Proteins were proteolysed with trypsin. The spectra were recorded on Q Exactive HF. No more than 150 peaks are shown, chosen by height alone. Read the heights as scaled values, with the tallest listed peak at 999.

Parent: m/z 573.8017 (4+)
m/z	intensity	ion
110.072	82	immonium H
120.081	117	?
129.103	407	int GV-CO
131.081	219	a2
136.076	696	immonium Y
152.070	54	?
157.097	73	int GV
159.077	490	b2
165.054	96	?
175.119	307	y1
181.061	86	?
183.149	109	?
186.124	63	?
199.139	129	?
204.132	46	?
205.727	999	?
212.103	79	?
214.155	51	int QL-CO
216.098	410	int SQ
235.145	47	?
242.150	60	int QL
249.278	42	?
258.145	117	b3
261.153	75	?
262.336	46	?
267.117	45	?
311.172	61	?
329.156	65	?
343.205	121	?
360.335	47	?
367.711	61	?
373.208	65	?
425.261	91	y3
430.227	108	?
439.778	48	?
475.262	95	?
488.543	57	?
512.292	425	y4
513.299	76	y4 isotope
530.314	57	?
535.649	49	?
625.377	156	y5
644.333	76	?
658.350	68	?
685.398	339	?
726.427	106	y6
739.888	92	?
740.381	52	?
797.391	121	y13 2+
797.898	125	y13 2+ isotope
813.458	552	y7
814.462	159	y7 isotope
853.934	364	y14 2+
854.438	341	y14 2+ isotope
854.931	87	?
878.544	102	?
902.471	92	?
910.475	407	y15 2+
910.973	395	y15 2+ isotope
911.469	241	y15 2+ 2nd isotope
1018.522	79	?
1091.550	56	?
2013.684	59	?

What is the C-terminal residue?
Arginine, i.e. R.

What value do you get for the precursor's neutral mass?
Neutral mass = 4 × (m/z − 1.00728) = 2291.178 Da.

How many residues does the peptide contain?
Residue count: 20.

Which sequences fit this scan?
TGVSQLLDRTNYMSTLSHLR, probability 99%

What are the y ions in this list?
y1, y3, y4, y5, y6, y7, y13, y14 and y15.

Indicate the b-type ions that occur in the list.
b2 and b3.

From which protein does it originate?
DNA-directed RNA polymerase subunit beta (PF1564, Q8U0M3), residues 418 to 437.